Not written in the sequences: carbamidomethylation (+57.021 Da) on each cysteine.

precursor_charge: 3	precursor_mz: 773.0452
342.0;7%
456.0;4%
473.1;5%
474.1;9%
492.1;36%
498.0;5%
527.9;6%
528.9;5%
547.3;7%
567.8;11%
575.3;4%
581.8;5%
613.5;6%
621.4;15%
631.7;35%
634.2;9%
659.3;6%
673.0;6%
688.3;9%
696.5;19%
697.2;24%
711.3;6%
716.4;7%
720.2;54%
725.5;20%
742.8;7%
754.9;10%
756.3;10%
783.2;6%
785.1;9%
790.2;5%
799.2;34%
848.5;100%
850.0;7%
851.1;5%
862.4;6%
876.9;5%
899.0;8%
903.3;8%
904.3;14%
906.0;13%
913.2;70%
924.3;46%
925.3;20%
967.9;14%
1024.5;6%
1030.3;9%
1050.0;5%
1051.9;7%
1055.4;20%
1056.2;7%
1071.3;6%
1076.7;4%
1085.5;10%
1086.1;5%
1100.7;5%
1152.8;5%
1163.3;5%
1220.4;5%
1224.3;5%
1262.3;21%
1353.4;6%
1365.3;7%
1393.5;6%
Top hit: GLSESQATEM(ox)IVMGFVEPFTK
How sure: near certain, 99%
Modifications: oxidation on M10
Theoretical neutral mass: 2316.1018 Da
Precursor error: +5.2 ppm
Share of listed intensity explained: 65%
Backbone bonds with an ion: 12 of 20
Protein: Iron-regulated ABC transporter membrane component SufB (C8U37_11210, A0A2T5IIW4)
Observed mass: 2316.114 Da
Peak annotations: 474.1 = b5, 492.1 = y4, 631.7 = b12^2+, 634.2 = y11^2+, 688.3 = b13-H2O^2+, 697.2 = b13^2+, 720.2 = y6, 725.5 = b14^2+, 756.3 = b8-H2O, 790.2 = b15-H2O^2+, 799.2 = b15^2+, 848.5 = b16^2+, 903.3 = b9, 904.3 = b17-H2O^2+, 913.2 = b17^2+, 924.3 = y8, 925.3 = y8 13C, 1030.3 = y18^2+, 1055.4 = y9, 1056.2 = y9 13C, 1086.1 = b20^2+, 1163.3 = b11, 1393.5 = b13

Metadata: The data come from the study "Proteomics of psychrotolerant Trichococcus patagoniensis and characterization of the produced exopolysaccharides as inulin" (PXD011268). Organism of origin: Trichococcus patagoniensis. Experimental condition: strain: DSM 18806T; material: cells; treatment: growth at 30 °C; extract: French press lysate, in-gel tryptic digest; fraction: gel slice b. Peptides were produced with trypsin as the protease. MS2 spectra: CID, acquired on LTQ Orbitrap. Fragment tolerance: 0.5 m/z.